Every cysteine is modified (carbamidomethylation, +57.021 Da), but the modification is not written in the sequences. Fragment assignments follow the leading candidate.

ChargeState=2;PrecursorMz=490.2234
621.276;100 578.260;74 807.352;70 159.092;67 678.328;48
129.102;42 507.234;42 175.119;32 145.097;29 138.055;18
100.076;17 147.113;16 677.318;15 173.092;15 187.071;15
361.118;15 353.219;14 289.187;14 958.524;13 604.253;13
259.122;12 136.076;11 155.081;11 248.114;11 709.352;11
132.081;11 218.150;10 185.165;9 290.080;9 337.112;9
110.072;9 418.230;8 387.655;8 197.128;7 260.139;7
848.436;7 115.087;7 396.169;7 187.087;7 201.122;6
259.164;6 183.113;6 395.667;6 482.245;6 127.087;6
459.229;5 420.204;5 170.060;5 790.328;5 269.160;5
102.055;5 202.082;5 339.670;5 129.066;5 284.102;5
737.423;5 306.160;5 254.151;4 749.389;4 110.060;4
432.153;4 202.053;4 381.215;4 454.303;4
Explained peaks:
621.276 y5
807.352 y6
159.092 imm W
507.234 y4
175.119 y1
145.097 a2
173.092 b2
604.253 y5-NH3
155.081 b2-H2O
395.667 y6-NH3++
420.204 y3
790.328 y6-NH3
202.082 NS internal
306.160 y2
Candidate peptides:
* ATWNSNMR	secure
Modified residues: none; Chemical formula: C40H62N14O13S; Mass error: -1.9 ppm; Bond coverage: 6 of 7; From protein: AT19426p (Rsph1, Q9VK29); Protein positions: 152-159; Species: Drosophila melanogaster; Neutral mass: 978.432 Da; Order not shown by the fragments: A1-T2

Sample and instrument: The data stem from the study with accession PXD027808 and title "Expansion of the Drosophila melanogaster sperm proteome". Sampled organism(s): Drosophila melanogaster. The sample: strain: w1118; material: sperm from seminal vesicles; time: 7 days old; medium: cornmeal medium. The digestion used trypsin. What were the spectra measured on? Q Exactive.